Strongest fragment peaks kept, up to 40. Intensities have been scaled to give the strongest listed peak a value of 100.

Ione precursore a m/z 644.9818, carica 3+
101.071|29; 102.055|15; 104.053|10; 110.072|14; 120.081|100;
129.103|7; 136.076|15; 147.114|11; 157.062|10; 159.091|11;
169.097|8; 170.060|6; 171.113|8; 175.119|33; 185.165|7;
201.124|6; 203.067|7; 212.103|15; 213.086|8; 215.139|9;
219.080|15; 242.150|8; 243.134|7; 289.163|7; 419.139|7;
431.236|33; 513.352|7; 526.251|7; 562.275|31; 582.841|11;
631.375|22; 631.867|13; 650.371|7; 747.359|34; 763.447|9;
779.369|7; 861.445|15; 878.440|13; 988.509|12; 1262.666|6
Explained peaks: [(175.119, "y1"), (289.163, "y2"), (431.236, "y4"), (562.275, "y5"), (747.359, "y7"), (988.509, "y9"), (203.067, "b2"), (419.139, "b4"), (101.071, "imm(Q)"), (104.053, "imm(M)"), (159.091, "imm(W)")]
Assignment: SDTDVWLQQLNAMAANR
Certainty: 0.99
Modifications: none; Molecular formula: C81H129N25O28S; Theoretical neutral mass: 1931.9160 Da; Precursor error: +3.9 ppm; Backbone bonds with an ion: 8 of 16; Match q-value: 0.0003; Taxon: Trypanosoma brucei; Order not shown by the fragments: S1-D2, T3-D4, V5-Q8, Q9-L10, N11-A12

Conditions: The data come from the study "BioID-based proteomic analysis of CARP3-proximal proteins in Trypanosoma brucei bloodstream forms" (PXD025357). Sampled organism(s): Trypanosoma brucei. Sample details: material: cells; time: bloodstream form. The peptides come from proteins digested with trypsin. Instrument used: Q Exactive. Charge deconvolution was applied to those fragments whose charge was readable.